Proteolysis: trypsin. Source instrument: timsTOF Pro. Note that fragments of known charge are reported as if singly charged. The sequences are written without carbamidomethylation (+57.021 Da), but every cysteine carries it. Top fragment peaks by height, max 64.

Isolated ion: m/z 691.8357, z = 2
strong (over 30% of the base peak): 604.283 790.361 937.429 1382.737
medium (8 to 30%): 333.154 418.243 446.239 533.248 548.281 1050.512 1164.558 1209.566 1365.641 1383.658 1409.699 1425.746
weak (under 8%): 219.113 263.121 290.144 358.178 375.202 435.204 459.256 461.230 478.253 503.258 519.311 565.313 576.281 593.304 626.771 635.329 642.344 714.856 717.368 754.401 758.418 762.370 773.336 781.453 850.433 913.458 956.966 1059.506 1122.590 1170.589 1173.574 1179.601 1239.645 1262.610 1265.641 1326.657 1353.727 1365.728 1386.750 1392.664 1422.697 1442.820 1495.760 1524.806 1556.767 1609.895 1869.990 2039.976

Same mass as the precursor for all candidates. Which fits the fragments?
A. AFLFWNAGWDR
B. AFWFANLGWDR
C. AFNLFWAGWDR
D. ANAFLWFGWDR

C, i.e. AFNLFWAGWDR. Matching b and y ions: 6 for A, 5 for B, 11 for C and 3 for D.

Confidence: secure, 99%
Peak assignments:
219.113 → b2
290.144 → y2
333.154 → b3
375.202 → int(FNL)
418.243 → a4
446.239 → b4
533.248 → y4
565.313 → a5
576.281 → b5-NH3
593.304 → b5
604.283 → y5
773.336 → y6-NH3
790.361 → y6
937.429 → y7
1050.512 → y8
1164.558 → y9